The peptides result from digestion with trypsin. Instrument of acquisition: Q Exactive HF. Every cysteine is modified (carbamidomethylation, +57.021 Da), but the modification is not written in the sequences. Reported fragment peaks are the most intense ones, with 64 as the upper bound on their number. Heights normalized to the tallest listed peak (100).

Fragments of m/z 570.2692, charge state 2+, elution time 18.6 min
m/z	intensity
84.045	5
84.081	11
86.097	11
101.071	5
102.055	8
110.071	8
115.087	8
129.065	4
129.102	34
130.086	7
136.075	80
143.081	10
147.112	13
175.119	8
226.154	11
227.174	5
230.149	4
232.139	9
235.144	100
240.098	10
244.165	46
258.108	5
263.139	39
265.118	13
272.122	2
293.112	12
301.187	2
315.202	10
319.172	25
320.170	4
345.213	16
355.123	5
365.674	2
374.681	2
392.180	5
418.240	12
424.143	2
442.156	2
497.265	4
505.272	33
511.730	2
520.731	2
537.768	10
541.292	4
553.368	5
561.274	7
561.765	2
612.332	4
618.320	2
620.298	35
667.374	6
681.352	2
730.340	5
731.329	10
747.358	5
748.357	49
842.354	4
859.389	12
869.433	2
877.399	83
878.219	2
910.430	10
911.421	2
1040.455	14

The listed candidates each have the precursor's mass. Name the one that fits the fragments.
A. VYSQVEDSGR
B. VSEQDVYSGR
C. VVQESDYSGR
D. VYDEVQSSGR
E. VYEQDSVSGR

Answer: E
Matched b and y ions per candidate: 7 for A, 5 for B, 5 for C, 7 for D and 13 for E.

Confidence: near certain
Explained peaks: 175.119 -> y1 +R | 232.139 -> y2 +G | 319.172 -> y3 +S | 418.240 -> y4 +V | 505.272 -> y5 +S | 620.298 -> y6 +D | 748.357 -> y7 +Q | 374.681 -> y7^2+ | 877.399 -> y8 +E | 1040.455 -> y9 +Y | 520.731 -> y9^2+ | 263.139 -> b2 +VY | 392.180 -> b3 +E | 730.340 -> y7-18 | 731.329 -> y7-17 | 365.674 -> y7-18^2+ | 859.389 -> y8-18 | 511.730 -> y9-18^2+ | 235.144 -> a2 | 240.098 -> int. EQ-18 | 258.108 -> int. EQ | 265.118 -> int. YE-28 | 293.112 -> int. YE | 84.045 -> E-18 immonium | 101.071 -> Q immonium | 102.055 -> E immonium | 136.075 -> Y immonium
Probable second peptide in the scan: AAETPKAEAPKAPEPAK [z=3] - 143.081 -> b2 | 147.112 -> y1 | 272.122 -> b3 | 315.202 -> y3 | 612.332 -> y6 | 869.433 -> b9